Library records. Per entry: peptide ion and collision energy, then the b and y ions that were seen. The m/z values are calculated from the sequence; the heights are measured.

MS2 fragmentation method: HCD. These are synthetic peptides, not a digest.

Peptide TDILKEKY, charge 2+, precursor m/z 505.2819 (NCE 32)
182.08 77 "y1+"
217.08 100 "b2+"
284.16 5 "y4++"
310.18 43 "y2+"
330.17 50 "b3+"
340.70 3 "y5++"
397.24 33 "y6++"
414.74 3 "b7++"
439.22 28 "y3+"
443.25 8 "b4+"
454.76 21 "y7++"
567.31 70 "y4+"
571.34 3 "b5+"
680.40 86 "y5+"
700.39 18 "b6+"
793.48 46 "y6+"
828.48 7 "b7+"
908.51 19 "y7+"

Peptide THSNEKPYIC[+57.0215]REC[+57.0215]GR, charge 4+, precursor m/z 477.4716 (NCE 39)
175.12 10 "y1+"
232.14 2 "y2+"
239.11 31 "b2+"
326.15 6 "b3+"
392.17 8 "y3+"
404.19 5 "y9+++"
419.18 7 "y6++"
440.19 5 "b4+"
475.72 18 "y7++"
521.21 6 "y4+"
535.77 3 "b9++"
557.25 38 "y8++"
569.23 4 "b5+"
605.78 100 "y9++"
669.82 6 "y10++"
697.33 1 "b6+"
734.35 4 "y11++"
791.37 3 "y12++"
834.88 1 "y13++"

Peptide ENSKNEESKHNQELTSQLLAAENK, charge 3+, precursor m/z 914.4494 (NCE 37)
147.11 35 "y1+"
230.11 5 "b4++"
231.12 28 "y4++"
244.09 30 "b2+"
261.16 100 "y2+"
331.12 9 "b3+"
390.20 23 "y3+"
461.24 55 "y4+"
532.27 66 "y5+"
573.26 5 "b5+"
592.27 5 "b10++"
645.36 42 "y6+"
702.31 6 "b6+"
713.32 9 "b12++"
758.44 22 "y7+"
777.84 10 "b13++"
834.38 10 "b14++"
928.42 18 "b16++"
973.53 18 "y9+"
992.45 25 "b17++"
1046.47 8 "b9+"
1049.00 14 "b18++"
1074.58 24 "y10+"
1187.66 15 "y11+"
1558.81 6 "y14+"

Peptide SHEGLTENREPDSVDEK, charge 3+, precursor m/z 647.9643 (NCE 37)
147.11 23 "y1+"
225.10 100 "b2+"
276.16 30 "y2+"
354.14 25 "b3+"
391.18 14 "y3+"
411.16 7 "b4+"
490.25 3 "y4+"
524.25 4 "b5+"
577.28 11 "y5+"
594.78 2 "y10++"
625.29 2 "b6+"
659.30 1 "y11++"
683.31 7 "b12++"
692.31 2 "y6+"
709.82 3 "y12++"
726.82 2 "b13++"
766.37 2 "y13++"
789.36 7 "y7+"
794.88 10 "y14++"
833.87 3 "b15++"
859.40 12 "y15++"
898.39 2 "b16++"
1317.59 2 "y11+"

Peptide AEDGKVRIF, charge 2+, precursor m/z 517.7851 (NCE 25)
166.09 58 "y1+"
201.09 34 "b2+"
316.11 22 "b3+"
360.23 24 "y6++"
417.75 100 "y7++"
482.27 23 "y8++"
534.34 43 "y4+"
719.46 37 "y6+"
834.48 73 "y7+"

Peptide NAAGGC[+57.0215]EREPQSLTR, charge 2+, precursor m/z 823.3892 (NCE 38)
175.12 61 "y1+"
186.09 55 "b2+"
257.12 17 "b3+"
276.17 14 "y2+"
389.25 10 "y3+"
476.28 10 "y4+"
493.77 18 "y8++"
585.75 6 "b11++"
666.82 6 "y11++"
701.39 100 "y6+"
730.85 9 "y13++"
816.34 15 "b8+"
830.44 23 "y7+"
945.38 20 "b9+"
1170.50 9 "b11+"
1257.53 7 "b12+"
1471.66 9 "b14+"

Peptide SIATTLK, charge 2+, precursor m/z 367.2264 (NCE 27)
147.11 9 "y1+"
201.12 20 "b2+"
260.20 6 "y2+"
361.24 7 "y3+"
462.29 9 "y4+"
533.33 100 "y5+"